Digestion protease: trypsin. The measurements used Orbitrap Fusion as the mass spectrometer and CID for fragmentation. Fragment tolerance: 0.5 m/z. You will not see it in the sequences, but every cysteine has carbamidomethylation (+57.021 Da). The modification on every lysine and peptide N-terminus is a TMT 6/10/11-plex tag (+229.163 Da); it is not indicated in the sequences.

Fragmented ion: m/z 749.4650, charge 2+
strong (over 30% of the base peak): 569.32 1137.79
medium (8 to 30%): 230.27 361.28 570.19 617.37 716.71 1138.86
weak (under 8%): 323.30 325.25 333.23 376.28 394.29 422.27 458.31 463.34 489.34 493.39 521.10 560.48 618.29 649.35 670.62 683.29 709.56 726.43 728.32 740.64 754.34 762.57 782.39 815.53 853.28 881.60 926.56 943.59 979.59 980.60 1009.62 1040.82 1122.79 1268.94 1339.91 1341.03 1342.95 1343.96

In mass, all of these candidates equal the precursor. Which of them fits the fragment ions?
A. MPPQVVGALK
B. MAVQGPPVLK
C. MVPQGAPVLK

(A)
Matched ions (b and y): 18 for A, 9 for B and 7 for C.

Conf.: 99%
Peak assignments: 376.28 = y1 | 489.34 = y2 | 560.48 = y3 | 617.37 = y4 | 716.71 = y5 | 815.53 = y6 | 943.59 = y7 | 1040.82 = y8 | 521.10 = y8++ | 1137.79 = y9 | 569.32 = y9++ | 361.28 = b1 | 458.31 = b2 | 683.29 = b4 | 782.39 = b5 | 881.60 = b6 | 1009.62 = b8 | 1122.79 = b9 | 333.23 = a1 | 740.64 = precursor-H2O++ | 618.29 = y4 13C | 1138.86 = y9 13C